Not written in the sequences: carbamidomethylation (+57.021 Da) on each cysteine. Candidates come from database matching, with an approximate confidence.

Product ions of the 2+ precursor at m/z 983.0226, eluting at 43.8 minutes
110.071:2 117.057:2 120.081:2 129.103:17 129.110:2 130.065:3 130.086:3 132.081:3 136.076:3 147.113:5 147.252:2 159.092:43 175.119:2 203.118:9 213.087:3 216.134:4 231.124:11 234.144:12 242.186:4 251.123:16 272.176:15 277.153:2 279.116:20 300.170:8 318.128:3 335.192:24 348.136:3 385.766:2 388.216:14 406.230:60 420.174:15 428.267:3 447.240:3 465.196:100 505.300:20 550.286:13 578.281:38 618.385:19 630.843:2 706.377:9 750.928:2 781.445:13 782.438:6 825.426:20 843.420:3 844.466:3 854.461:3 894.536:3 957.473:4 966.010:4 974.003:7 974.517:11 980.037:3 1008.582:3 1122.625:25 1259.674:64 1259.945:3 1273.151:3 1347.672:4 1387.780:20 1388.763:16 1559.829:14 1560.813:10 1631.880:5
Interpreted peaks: 110.071: Imm-H | 120.081: Imm-F | 129.103: y1-18 | 130.086: y1-17 | 136.076: Imm-Y | 147.113: y1 | 159.092: Imm-W | 216.134: y2-18 | 234.144: y2 | 242.186: internal IK | 251.123: a2 | 272.176: internal WI-28 | 277.153: internal LY | 279.116: b2 | 300.170: internal WI | 318.128: internal MW | 335.192: y3 | 388.216: y4-18 | 406.230: y4 | 428.267: internal WIK | 465.196: b3 | 505.300: y5 | 550.286: a4 | 578.281: b4 | 618.385: y6 | 706.377: b5 | 750.928: y13^2 | 781.445: y7 | 825.426: b6-18 | 843.420: b6 | 894.536: y8 | 957.473: b7 | 974.003: p-18^2 | 974.517: p-17^2 | 1008.582: y9 | 1122.625: y10 | 1259.674: y11 | 1347.672: b10 | 1387.780: y12 | 1559.829: b12
Matches:
* FMWIKHNNLYLVATSK - secure
Chemical formula: C93H141N23O22S; Cleavages seen: 14 of 15; Order not fixed by the main ion series: F1-M2

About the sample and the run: The sample derives from Homo sapiens. Digestion was done with trypsin. Precursor fragmentation: HCD.